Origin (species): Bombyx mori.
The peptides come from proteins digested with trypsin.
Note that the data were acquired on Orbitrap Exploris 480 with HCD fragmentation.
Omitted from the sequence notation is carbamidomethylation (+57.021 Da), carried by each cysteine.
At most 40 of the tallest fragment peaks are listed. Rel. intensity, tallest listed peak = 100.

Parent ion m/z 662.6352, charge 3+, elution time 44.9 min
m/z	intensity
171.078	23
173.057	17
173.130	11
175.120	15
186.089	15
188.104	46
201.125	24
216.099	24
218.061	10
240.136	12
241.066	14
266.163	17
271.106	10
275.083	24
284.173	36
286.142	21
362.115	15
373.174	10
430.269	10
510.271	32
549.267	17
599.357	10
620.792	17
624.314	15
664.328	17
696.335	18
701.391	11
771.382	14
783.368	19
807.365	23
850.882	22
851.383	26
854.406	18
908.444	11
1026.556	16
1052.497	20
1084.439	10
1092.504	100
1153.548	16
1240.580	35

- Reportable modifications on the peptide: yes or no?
  None.

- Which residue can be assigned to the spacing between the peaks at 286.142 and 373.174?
  A gap of 87.032 fits serine (S), residue mass 87.032.

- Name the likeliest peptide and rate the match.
  GDLSGGCVSTGSHFNPEHK [0.99]

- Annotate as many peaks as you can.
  {"173.057": "b2", "266.163": "y2-H2O", "275.083": "GGC internal", "284.173": "y2", "286.142": "b3", "362.115": "SGGC internal", "373.174": "b4", "510.271": "y4", "620.792": "y11++", "624.314": "y5", "771.382": "y6", "807.365": "y15++", "850.882": "y16++", "851.383": "y16++ isotope", "908.444": "y7", "1052.497": "y9", "1153.548": "y10", "1240.580": "y11"}

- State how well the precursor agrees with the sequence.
  Calculated m/z 662.6305 implies an error of +7.1 ppm.

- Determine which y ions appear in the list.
  y2, y4, y5, y6, y7, y9, y10, y11, y15 and y16.

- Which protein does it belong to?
  Superoxide dismutase [Cu-Zn] (ea4, Q4JHW1), residues 71 to 89.

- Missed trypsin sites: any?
  No site was missed.